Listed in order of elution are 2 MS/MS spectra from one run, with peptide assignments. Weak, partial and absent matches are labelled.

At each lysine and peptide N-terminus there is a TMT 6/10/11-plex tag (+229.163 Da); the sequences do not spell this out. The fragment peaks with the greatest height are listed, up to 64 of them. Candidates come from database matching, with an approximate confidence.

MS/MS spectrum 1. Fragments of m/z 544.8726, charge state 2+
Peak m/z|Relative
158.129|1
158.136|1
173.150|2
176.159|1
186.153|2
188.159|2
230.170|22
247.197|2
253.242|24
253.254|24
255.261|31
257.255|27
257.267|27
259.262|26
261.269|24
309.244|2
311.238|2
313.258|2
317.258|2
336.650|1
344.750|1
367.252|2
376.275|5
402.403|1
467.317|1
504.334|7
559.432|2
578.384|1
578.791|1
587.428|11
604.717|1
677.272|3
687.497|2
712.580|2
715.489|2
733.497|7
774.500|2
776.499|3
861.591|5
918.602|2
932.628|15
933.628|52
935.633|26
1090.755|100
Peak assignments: nothing assigned
Candidates: not identified

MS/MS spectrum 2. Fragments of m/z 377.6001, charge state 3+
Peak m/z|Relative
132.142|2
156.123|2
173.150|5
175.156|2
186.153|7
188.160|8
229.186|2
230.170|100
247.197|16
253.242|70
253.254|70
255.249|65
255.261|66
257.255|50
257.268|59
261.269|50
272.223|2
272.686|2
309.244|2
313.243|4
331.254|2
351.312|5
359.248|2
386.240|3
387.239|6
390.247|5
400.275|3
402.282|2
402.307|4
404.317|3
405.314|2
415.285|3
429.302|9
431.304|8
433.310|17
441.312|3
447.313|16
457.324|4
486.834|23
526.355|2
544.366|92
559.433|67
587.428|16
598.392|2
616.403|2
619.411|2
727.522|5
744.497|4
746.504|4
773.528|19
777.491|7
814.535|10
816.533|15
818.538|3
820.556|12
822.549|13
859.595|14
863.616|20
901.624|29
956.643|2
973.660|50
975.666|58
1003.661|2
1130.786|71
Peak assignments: nothing assigned
Candidates: unknown

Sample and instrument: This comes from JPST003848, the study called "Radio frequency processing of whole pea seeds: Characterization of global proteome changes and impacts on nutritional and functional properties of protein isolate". The analysed material came from Lathyrus oleraceus subsp. oleraceus. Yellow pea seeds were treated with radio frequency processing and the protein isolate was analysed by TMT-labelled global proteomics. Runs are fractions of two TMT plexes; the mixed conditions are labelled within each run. Recorded for this sample: material: seed protein isolate. Proteins were cut into peptides with trypsin. The peptides were measured on Q Exactive.